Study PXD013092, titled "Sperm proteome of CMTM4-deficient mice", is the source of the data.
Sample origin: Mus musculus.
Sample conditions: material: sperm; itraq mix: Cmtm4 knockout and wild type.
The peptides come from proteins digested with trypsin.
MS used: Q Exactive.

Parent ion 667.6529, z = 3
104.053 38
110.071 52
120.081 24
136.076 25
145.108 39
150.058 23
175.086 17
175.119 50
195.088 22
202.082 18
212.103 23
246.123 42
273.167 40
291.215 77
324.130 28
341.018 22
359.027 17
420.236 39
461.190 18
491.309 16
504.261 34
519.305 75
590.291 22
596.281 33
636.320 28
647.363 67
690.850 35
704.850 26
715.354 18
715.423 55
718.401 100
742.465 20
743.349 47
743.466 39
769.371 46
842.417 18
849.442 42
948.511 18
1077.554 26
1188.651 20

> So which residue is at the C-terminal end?
Methionine, symbol M.

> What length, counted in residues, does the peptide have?
16 residues long.

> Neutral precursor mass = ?
M = (m/z − 1.00728) × 3 = 1999.937 Da.

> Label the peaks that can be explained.
| m/z | ion |
|---|---|
| 718.401 | b(5) |
| 519.305 | b(3) |
| 647.363 | b(4) |
| 110.071 | Imm-H |
| 769.371 | b(12)²⁺ |
| 849.442 | b(6) |
| 273.167 | b(1) |
| 145.108 | whole tag |
| 420.236 | b(2) |
| 104.053 | Imm-M |
| 636.320 | b(10)²⁺ |
| 324.130 | EHG internal |
| 1077.554 | b(8) |
| 704.850 | b(11)²⁺ |
| 120.081 | Imm-F |
| 150.058 | y(1) |
| 195.088 | HG internal |
| 948.511 | b(7) |
| 202.082 | SN internal |
| 461.190 | EHGH internal |
| 491.309 | a(3) |

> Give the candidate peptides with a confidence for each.
[iTRAQ4plex]-QFVQAMVEHGHELSNM
ID confidence: 0.99

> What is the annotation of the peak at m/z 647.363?
At m/z 647.363: b(4), corresponding to the first 4 residues (QFVQ), charge 1+.

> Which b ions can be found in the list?
b1, b2, b3, b4, b5, b6, b7, b8, b10, b11 and b12.

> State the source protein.
Phospholipase ABHD3 (Abhd3, Q91ZH7), residues 396 to 411.

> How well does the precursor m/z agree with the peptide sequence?
From the calculated m/z, 667.6528, an error of +0.1 ppm follows.